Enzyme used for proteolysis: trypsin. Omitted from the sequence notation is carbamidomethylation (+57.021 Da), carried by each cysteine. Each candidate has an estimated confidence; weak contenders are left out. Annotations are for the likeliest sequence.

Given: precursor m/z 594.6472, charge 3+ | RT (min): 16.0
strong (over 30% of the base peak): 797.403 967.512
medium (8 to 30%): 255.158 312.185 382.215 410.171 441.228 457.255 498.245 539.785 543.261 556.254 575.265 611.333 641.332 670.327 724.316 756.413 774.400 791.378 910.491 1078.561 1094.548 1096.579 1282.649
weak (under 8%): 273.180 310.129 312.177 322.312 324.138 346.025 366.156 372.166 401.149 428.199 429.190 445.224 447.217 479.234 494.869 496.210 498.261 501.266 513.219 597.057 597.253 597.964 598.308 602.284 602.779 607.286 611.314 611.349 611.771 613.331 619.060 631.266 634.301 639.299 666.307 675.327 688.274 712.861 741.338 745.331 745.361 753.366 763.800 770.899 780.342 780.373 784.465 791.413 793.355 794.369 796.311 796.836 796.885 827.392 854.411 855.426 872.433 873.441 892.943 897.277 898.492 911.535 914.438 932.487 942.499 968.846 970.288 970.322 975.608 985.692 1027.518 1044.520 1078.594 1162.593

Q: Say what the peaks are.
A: 797.403 [y6] | 967.512 [y8] | 910.491 [y7] | 498.245 [y4] | 539.785 [y9-NH3++] | 641.332 [y10++] | 1078.561 [y9-NH3] | 611.333 [y5] | 382.215 [b4-H2O] | 441.228 [y3] | 670.327 [b6-NH3] | 770.899 [y13++] | 501.266 [b5] | 854.411 [b8-H2O] | 372.166 [internal WQG] | 872.433 [b8] | 780.373 [y6-NH3] | 312.177 [y2]

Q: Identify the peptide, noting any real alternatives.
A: IQTGTWQGIWLGEHR
Est. probability: 99%